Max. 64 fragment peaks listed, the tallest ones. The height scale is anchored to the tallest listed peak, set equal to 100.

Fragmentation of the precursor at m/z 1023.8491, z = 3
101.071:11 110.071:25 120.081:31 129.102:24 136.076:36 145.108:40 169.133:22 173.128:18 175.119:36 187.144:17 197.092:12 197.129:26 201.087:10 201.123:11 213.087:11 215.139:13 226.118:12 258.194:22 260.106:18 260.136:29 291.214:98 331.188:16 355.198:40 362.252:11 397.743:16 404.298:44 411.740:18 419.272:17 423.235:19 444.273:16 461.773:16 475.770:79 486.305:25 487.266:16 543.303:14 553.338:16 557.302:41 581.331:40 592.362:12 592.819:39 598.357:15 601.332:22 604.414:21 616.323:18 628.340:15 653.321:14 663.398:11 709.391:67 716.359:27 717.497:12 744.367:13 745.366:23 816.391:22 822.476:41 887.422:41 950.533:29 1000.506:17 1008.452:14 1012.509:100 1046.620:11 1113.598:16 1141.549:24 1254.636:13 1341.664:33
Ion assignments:
| m/z | ion |
|---|---|
| 175.119 | y1 |
| 423.235 | y3 |
| 653.321 | y5 |
| 816.391 | y6 |
| 1012.509 | y8 |
| 1141.549 | y9 |
| 1254.636 | y10 |
| 1341.664 | y11 |
| 331.188 | b1 |
| 444.273 | b2 |
| 581.331 | b3 |
| 709.391 | b4 |
| 355.198 | b4^2 |
| 822.476 | b5 |
| 411.740 | b5^2 |
| 950.533 | b6 |
| 475.770 | b6^2 |
| 1113.598 | b7 |
| 557.302 | b7^2 |
| 592.819 | b8^2 |
| 628.340 | b9^2 |
| 553.338 | a3 |
| 169.133 | PV-CO internal |
| 173.128 | SL-CO internal |
| 197.129 | PV internal |
| 201.087 | AE internal |
| 201.123 | SL internal |
| 101.071 | Imm-Q |
| 110.071 | Imm-H |
| 120.081 | Imm-F |
| 136.076 | Imm-Y |
| 145.108 | whole tag |
Assignment: [+144.1021]-WLHQIQYAAETSGVSLEPVYTETFR
Assignment confidence: secure
Mods: an iTRAQ 4-plex tag on the N-terminus
Monoisotopic mass: 3068.5365 Da
Precursor mass error: -3.6 ppm
Share of listed intensity explained: 59%
Backbone bonds with an ion: 17 of 24
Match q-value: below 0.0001
Organism: Mus musculus
Order not fixed by the main ion series: E10-V14, P18-V19, T21-E22, T23-F24

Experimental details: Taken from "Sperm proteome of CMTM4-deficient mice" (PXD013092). Biological source: Mus musculus. Experimental condition: material: sperm; itraq mix: Cmtm4 knockout and wild type. Proteolysis was carried out with trypsin. MS instrument: Q Exactive.